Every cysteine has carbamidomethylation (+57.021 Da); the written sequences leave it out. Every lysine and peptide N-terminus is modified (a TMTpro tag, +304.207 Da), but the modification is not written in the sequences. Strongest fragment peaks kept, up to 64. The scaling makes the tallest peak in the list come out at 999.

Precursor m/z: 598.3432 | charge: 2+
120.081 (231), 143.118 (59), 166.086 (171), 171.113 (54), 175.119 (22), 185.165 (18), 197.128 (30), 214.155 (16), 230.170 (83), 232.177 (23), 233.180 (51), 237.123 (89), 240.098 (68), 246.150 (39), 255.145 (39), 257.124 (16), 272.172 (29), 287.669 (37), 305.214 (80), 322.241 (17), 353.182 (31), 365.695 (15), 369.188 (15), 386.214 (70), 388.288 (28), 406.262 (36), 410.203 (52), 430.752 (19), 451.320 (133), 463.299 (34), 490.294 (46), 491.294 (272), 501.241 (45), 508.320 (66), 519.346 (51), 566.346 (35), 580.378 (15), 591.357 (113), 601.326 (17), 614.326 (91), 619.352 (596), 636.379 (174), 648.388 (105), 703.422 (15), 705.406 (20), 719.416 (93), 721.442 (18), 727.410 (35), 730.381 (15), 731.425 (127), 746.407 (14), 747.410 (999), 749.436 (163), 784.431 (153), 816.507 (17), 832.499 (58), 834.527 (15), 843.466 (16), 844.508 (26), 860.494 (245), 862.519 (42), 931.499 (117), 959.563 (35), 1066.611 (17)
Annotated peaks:
ion	m/z
y1 +F	166.086
y2 +A	237.123
b1 +W	491.294
b2 +Q	619.352
b3 +Q	747.410
b4 +I	860.494
b5 +V	959.563
b3-NH3	730.381
b4-NH3	843.466
a1	463.299
a2	591.357
a3	719.416
a4	832.499
internal VA-CO	143.118
internal VA	171.113
internal QQ	257.124
imm(F)	120.081
whole tag	305.214
Ranking:
1) WQQIVAF - confident, 98%
Modifications: only the fixed ones | Theoretical neutral mass: 1194.6722 Da | Bonds covered: 6 of 6 | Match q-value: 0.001 | Neutral mass: 1194.672 Da | Residues the ladder does not order: none

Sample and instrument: The sample was taken from Rattus norvegicus. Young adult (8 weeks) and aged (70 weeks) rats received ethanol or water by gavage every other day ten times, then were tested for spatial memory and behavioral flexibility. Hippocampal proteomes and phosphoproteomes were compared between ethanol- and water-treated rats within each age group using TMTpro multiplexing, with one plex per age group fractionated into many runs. Conditions of this sample: material: hippocampus; time: aged (70 weeks old at start); tmt mix: ethanol gavage and water gavage rats; fraction: 13. Enzyme used for proteolysis: trypsin. The mass spectrometer used for acquisition was Q Exactive HF.